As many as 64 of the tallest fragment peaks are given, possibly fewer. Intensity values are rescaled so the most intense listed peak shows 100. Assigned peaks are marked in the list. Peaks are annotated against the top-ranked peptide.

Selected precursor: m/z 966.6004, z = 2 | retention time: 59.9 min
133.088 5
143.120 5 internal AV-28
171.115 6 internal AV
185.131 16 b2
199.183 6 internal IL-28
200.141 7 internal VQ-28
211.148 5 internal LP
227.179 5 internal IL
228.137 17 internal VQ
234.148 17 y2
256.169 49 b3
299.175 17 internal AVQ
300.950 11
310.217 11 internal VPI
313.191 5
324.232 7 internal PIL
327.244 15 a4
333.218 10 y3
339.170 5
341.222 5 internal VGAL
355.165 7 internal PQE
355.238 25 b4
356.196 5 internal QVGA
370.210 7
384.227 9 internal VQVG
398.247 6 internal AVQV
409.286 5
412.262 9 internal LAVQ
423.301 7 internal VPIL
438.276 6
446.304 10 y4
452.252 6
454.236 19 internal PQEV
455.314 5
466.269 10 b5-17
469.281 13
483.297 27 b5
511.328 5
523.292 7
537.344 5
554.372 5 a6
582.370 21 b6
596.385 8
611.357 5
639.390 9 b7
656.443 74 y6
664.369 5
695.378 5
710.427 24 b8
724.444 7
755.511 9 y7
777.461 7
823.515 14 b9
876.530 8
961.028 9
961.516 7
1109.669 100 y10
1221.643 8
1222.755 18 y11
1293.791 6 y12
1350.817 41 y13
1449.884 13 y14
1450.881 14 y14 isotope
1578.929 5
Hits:
1) ALAVQVGALPQEVPILVSK (probable)
Mods: none; Calculated monoisotopic mass: 1931.1455 Da; Precursor mass error: +21.1 ppm; Intensity explained: 81%; Bond coverage: 13 of 18; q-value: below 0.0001; Protein match: 3-hydroxy-3-methylglutaryl coenzyme A reductase (C122C_0765, A0A9Q3SW67); Residues: 365-383; Species: Leuconostoc gasicomitatum; Stretches of unproven order: A1-L2, P10-E12, P14-I15, S18-K19

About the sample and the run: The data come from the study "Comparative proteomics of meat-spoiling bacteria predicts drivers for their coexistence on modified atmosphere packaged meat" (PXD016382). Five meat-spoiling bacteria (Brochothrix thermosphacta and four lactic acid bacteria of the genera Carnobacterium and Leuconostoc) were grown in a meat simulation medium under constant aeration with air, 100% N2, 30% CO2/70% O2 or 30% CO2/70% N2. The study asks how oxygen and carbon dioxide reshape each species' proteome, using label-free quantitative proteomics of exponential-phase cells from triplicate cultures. Sample details: material: bacterial cells; medium: meat simulation medium; time: exponential growth phase. The sample was digested using trypsin. Acquired on Q Exactive HF-X with HCD.